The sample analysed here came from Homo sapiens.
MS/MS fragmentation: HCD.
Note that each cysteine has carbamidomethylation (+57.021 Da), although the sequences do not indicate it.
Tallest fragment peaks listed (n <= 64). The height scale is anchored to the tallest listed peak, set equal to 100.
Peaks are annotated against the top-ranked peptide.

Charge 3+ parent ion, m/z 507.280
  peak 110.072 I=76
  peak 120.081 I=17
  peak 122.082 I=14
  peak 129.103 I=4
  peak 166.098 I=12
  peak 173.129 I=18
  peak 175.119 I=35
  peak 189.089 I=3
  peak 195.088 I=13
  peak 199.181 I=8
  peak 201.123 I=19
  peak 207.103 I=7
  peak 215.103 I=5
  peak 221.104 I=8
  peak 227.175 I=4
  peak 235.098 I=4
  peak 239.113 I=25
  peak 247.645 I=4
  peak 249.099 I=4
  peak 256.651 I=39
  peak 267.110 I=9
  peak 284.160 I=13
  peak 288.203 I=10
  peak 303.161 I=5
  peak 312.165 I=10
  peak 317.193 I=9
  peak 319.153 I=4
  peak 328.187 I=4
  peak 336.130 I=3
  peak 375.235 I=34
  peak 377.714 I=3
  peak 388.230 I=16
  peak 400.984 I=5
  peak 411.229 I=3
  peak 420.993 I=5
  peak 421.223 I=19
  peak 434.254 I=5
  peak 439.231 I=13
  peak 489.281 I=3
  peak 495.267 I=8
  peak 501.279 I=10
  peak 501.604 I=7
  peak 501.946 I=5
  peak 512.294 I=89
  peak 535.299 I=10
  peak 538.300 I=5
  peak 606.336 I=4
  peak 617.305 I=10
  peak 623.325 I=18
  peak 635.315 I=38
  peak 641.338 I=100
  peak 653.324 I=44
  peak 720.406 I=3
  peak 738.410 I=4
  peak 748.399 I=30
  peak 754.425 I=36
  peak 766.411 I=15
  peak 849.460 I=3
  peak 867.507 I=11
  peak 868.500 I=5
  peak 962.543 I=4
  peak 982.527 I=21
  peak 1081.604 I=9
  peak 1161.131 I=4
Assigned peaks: 175.119 is y(1) | 288.203 is y(2) | 375.235 is y(3) | 512.294 is y(4) | 256.651 is y(4) 2+ | 641.338 is y(5) | 754.425 is y(6) | 377.714 is y(6) 2+ | 867.507 is y(7) | 434.254 is y(7) 2+ | 982.527 is y(8) | 1081.604 is y(9) | 239.113 is b(2) | 439.231 is b(4) | 538.300 is b(5) | 653.324 is b(6) | 766.411 is b(7) | 495.267 is y(4)-NH3 | 247.645 is y(4)-H2O 2+ | 623.325 is y(5)-H2O | 312.165 is y(5)-H2O 2+ | 221.104 is b(2)-H2O | 421.223 is b(4)-H2O | 635.315 is b(6)-H2O | 748.399 is b(7)-H2O | 738.410 is a(7) | 501.279 is prec-H2O 3+ | 501.604 is prec-NH3 3+ | 173.129 is SI-CO internal | 189.089 is TS internal | 199.181 is LI-CO internal | 201.123 is SI internal | 215.103 is VD internal | 227.175 is LI internal | 249.099 is EH-H2O internal | 267.110 is EH internal | 328.187 is IVD internal | 110.072 is H immonium
Call: HTSIVDLIEHSIR, probability 99%
Modifications: none; Molecular formula: C66H110N20O21; Theoretical neutral mass: 1518.8154 Da; Matched intensity: 81%; Bond coverage: 10 of 12; Measured neutral mass: 1518.818 Da